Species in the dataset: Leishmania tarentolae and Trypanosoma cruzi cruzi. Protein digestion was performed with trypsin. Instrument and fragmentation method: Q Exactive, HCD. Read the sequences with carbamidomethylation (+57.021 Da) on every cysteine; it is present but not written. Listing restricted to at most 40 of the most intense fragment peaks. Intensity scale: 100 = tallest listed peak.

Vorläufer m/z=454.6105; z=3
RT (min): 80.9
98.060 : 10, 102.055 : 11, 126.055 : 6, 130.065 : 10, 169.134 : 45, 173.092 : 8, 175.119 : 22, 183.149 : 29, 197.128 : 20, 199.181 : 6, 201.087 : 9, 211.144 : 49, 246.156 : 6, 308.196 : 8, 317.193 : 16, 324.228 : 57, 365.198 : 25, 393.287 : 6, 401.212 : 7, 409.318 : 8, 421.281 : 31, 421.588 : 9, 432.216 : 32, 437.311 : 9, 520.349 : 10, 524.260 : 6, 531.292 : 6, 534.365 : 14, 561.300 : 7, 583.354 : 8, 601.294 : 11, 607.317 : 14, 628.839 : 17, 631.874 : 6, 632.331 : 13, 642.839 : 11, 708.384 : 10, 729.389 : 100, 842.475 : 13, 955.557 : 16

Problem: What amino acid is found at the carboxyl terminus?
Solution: Lysine, written K.

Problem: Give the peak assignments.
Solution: 102.06 is imm. E | 169.13 is a(2) | 197.13 is b(2) | 308.20 is int(PPL) | 324.23 is int(PLL) | 365.20 is y(6) 2+ | 421.28 is int(PPLL) | 421.59 is y(11) 3+ | 437.31 is int(PLLI) | 520.35 is b(5) | 534.37 is int(PPLLI) | 561.30 is y(4) | 583.35 is y(10) 2+ | 631.87 is y(11) 2+ | 632.33 is y(5) | 729.39 is y(6) | 842.48 is y(7) | 955.56 is y(8)

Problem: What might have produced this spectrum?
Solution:
1) VPPLLIPAEREK (very high)